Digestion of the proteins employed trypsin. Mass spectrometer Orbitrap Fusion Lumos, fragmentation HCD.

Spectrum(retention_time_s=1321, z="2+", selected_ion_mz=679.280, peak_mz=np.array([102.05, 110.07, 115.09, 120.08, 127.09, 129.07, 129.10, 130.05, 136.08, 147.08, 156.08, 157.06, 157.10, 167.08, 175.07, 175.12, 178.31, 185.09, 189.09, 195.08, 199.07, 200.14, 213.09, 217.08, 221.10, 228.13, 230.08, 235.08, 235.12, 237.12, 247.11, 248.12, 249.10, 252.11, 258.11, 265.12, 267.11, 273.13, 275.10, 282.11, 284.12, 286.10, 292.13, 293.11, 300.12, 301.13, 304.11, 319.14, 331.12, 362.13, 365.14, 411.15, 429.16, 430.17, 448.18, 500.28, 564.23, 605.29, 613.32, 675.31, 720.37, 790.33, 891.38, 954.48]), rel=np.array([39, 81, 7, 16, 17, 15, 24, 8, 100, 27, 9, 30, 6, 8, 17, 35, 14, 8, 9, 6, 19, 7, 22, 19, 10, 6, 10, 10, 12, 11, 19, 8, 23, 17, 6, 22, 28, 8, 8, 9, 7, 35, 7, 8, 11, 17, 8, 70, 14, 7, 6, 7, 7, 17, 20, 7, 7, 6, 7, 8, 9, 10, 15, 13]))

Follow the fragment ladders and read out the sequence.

At charge 2+, a precursor m/z of 679.280 gives a neutral mass of 1356.545 Da.

Start at 19.018 (water plus a proton) and follow the y series from the C-terminus:
y2 319.14: +300.12 = a gap that could be H + Y, or N + W
y3 448.18: +129.04 = E
y5 675.31: +227.13 = a gap that could be A + R, or L/I + N, or Q + V
y6 790.33: +115.02 = D
y7 891.38: +101.05 = T
Between the last y ion and the whole peptide (MH+): 466.17 = a stretch that the mass alone does not identify

b ions read from the N-terminal end; the starting point is a proton (1.007):
b2 175.07: +174.06 = a gap that could be A + C, or S + S
b3 304.11: +129.04 = E

The complement of y 891.38 lies 163.07 from b 304.11: Y

Result: [174.06]EYTD[227.13]E[300.12], incomplete where a mass is shown.

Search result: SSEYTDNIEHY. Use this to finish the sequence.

- SS: calculated 174.064, observed 174.06
- NI: calculated 227.127, observed 227.13
- HY: calculated 300.122, observed 300.12
Its calculated mass is 1356.547 Da, and the precursor gives 1356.545.

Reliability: confident
Peak assignments: 319.14 y2; 448.18 y3; 675.31 y5; 790.33 y6; 891.38 y7; 175.07 b2; 304.11 b3; 301.13 y2-H2O; 430.17 y3-H2O; 157.06 b2-H2O; 286.10 b3-H2O; 147.08 a2; 189.09 internal-SE-CO; 199.07 internal-SE-H2O; 200.14 internal-NI-CO; 217.08 internal-SE; 228.13 internal-NI; 230.08 internal-DN; 237.12 internal-YT-CO; 247.11 internal-YT-H2O; 249.10 internal-EH-H2O; 265.12 internal-YT; 267.11 internal-EH; 275.10 internal-EY-H2O; 293.11 internal-EY; 331.12 internal-TDN; 102.05 immonium E; 110.07 immonium H; 136.08 immonium Y